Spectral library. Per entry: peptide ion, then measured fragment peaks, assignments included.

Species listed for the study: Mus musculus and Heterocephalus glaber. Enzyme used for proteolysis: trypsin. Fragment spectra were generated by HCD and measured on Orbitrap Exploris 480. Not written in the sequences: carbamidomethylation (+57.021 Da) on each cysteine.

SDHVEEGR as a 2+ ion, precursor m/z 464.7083
- 110.07 , 422 immonium H
- 136.08 , 103
- 175.12 , 122 y1
- 209.14 , 146
- 227.94 , 999
- 232.14 , 110 y2
- 286.37 , 100
- 340.12 , 185 b3
- 361.18 , 141 y3
- 363.68 , 493 y6++
- 421.19 , 121 y7++
- 490.23 , 446 y4
- 589.30 , 546 y5
- 726.37 , 147 y6
- 749.38 , 113
Confidence: high

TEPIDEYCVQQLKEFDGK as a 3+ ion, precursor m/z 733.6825
- 115.96 , 128
- 121.88 , 121
- 124.88 , 133
- 129.10 , 439 y1-H2O
- 136.08 , 488 immonium Y
- 140.07 , 261
- 141.07 , 150
- 159.08 , 167
- 168.06 , 137
- 183.15 , 999 internal PI-CO
- 185.09 , 137
- 187.07 , 178
- 203.10 , 981 a2
- 204.13 , 580 y2
- 211.14 , 162 internal PI
- 227.93 , 930
- 227.96 , 743
- 229.12 , 130 internal ID
- 231.10 , 420 b2
- 242.08 , 147
- 245.08 , 178 internal DE
- 284.12 , 203
- 286.14 , 274
- 319.16 , 300 y3
- 326.17 , 287 internal PID
- 449.95 , 161
- 455.22 , 215 internal EPID
- 466.22 , 146 y4
- 595.27 , 313 y5
- 618.28 , 144 internal PIDEY
- 656.99 , 239
- 676.34 , 262 y11++
- 690.35 , 137
- 723.36 , 309 y6
- 757.87 , 190 y12++
- 823.41 , 229
- 836.46 , 191 y7
- 879.90 , 610 y14++
- 880.40 , 717 y14++ M+1
- 936.46 , 334 y15++
- 984.97 , 182 y16++
- 1075.55 , 173 y9-NH3
- 1092.56 , 396 y9
- 1191.63 , 208 y10
- 1231.55 , 156
- 1351.66 , 280 y11
Confidence: high